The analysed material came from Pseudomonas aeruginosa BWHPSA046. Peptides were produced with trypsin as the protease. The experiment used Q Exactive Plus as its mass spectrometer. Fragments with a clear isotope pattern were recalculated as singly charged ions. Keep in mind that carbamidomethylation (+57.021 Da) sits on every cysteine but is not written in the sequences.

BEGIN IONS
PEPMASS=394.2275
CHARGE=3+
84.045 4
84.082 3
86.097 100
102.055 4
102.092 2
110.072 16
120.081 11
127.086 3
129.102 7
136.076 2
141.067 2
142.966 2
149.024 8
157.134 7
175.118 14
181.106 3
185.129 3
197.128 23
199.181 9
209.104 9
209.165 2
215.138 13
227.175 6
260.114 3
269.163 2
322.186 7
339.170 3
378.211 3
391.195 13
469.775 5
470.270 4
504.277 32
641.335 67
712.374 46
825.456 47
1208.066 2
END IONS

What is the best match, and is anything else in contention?
- ELILAHLSER | 0.99

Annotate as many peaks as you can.
ion	m/z
immonium L/I	86.097
y5	641.335
y7	825.456
y6	712.374
y4	504.277
immonium H	110.072
y1	175.118
y3	391.195
a2	215.138
int. AH	209.104
int. LI-CO	199.181
int. LAH	322.186
int. LA-CO	157.134
int. LI	227.175
y8++	469.775
immonium E-H2O	84.045
a1	102.055
int. AH-CO	181.106
int. LA	185.129

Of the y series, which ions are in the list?
y1, y3, y4, y5, y6, y7 and y8.

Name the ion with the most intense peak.
The peak at m/z 86.097 is assigned to immonium L/I, which represents the immonium ion of leucine or isoleucine.

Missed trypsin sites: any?
No site was missed.